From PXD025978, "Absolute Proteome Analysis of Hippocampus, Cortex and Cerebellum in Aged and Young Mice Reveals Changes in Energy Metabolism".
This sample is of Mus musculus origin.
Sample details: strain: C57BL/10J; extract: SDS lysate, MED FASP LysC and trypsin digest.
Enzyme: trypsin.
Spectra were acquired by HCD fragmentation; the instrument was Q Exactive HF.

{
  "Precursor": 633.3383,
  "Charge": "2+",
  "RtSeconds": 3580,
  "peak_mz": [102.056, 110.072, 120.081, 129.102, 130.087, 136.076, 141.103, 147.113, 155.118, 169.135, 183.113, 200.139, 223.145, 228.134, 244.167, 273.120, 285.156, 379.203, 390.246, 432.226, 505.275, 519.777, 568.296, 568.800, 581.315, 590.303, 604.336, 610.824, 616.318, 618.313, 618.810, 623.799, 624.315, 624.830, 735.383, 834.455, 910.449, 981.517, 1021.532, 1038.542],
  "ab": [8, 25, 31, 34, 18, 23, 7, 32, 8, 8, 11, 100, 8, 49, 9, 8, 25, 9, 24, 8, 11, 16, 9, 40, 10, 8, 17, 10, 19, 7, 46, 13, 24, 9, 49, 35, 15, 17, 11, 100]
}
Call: NIGFVMVDSRK - confident
Modified residues: none
Elemental formula: C55H92N16O16S
Theoretical neutral mass: 1264.6598 Da
Matched intensity: 63%
Bonds covered: 8 of 10
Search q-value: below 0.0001
Organism: Mus musculus
Stretches of unproven order: N1-I2, S9-R10
Peaks accounted for:
* 120.081 = imm. F
* 129.102 = y1-H2O
* 130.087 = y1-NH3
* 147.113 = y1
* 200.139 = a2
* 228.134 = b2
* 285.156 = b3
* 390.246 = y3
* 432.226 = b4
* 505.275 = y4
* 519.777 = y9 2+
* 604.336 = y5
* 624.830 = p-NH3 2+
* 735.383 = y6
* 834.455 = y7
* 981.517 = y8
* 1038.542 = y9